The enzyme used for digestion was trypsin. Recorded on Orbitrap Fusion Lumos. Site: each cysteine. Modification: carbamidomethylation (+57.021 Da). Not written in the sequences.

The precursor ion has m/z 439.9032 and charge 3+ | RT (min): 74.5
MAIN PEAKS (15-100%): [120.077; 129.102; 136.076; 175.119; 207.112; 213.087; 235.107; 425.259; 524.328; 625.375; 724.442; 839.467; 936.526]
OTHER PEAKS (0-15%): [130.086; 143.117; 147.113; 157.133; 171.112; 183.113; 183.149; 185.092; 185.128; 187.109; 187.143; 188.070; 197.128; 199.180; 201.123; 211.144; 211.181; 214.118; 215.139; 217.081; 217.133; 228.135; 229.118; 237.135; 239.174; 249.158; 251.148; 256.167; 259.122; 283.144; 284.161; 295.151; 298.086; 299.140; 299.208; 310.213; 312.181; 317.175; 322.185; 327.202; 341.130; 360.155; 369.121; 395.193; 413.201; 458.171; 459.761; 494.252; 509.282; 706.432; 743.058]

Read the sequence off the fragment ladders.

Neutral mass 1316.688 Da (precursor m/z 439.9032, 3+).

Reading the y ions from the C-terminus, with water plus a proton (19.018) as the start:
y1 175.119: +156.101 = R
y2 312.181: +137.062 = H
y3 425.259: +113.078 = L/I
y4 524.328: +99.069 = V
y5 625.375: +101.047 = T
y6 724.442: +99.067 = V
y7 839.467: +115.025 = D
y8 936.526: +97.059 = P
Beyond the last y ion, up to the whole peptide (MH+): 381.17 = a gap (residues unknown)

Sequence with mass gaps: [381.17 Da]PDVTVLHR. I and L are not distinguished.

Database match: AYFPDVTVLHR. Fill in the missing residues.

- AYF: calculated 381.169, observed 381.17
The peptide's calculated mass is 1316.688 Da.

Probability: 99%
What each peak is: 839.467 y7; 136.076 imm Y; 207.112 a2; 625.375 y5; 936.526 y8; 213.087 int(PD); 175.119 y1; 724.442 y6; 524.328 y4; 235.107 b2; 425.259 y3; 185.092 int(PD-28); 201.123 int(VT); 459.761 y8-18^2; 295.151 y2-17; 360.155 int(FPD); 312.181 y2; 413.201 int(PDVT); 706.432 y6-18; 251.148 int(LH); 183.113 int(VT-18)